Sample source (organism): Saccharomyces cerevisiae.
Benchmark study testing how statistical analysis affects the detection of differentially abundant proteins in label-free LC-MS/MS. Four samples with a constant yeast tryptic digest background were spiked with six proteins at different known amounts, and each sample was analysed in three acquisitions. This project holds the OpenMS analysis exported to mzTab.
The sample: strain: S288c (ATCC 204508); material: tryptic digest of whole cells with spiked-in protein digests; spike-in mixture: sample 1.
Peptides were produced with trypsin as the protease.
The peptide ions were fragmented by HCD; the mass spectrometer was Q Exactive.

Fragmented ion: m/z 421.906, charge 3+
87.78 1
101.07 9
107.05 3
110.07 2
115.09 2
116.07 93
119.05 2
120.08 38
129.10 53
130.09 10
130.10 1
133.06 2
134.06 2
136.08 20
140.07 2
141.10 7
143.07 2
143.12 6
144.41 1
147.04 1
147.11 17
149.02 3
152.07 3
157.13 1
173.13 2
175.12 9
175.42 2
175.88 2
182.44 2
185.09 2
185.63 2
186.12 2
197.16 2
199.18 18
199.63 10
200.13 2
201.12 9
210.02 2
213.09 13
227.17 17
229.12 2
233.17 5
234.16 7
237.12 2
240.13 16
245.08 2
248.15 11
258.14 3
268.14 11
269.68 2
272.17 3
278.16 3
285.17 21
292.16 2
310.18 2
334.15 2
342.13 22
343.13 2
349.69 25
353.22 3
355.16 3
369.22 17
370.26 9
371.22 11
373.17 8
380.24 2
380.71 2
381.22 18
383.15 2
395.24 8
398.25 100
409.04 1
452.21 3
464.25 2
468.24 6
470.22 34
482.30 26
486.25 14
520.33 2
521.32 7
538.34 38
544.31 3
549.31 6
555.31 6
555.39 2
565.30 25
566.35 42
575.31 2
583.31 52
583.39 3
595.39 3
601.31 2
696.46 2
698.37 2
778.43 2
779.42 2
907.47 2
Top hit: QRLPAPDEKIP
Estimated probability: 99%
Theoretical neutral mass: 1262.6983 Da | Bonds covered: 8 of 10 | Taxon: Oryctolagus cuniculus | Observed mass: 1262.696 Da
Annotation:
m/z 101.07: a1
m/z 116.07: y1
m/z 185.09: internal PD-CO
m/z 199.63: b3²⁺
m/z 213.09: internal PD
m/z 240.13: internal EK-H2O
m/z 245.08: internal DE
m/z 248.15: b4²⁺
m/z 258.14: internal EK
m/z 268.14: b2-NH3
m/z 285.17: b2
m/z 292.16: y5-H2O²⁺
m/z 342.13: internal PDE
m/z 349.69: y6²⁺
m/z 370.26: a3
m/z 380.24: b3-H2O
m/z 380.71: b7-H2O²⁺
m/z 381.22: b3-NH3
m/z 398.25: b3
m/z 470.22: internal PDEK
m/z 486.25: internal DEKI
m/z 538.34: a5
m/z 549.31: b5-NH3
m/z 566.35: b5
m/z 583.31: y5-H2O
m/z 601.31: y5
m/z 698.37: y6
m/z 778.43: b7
m/z 907.47: b8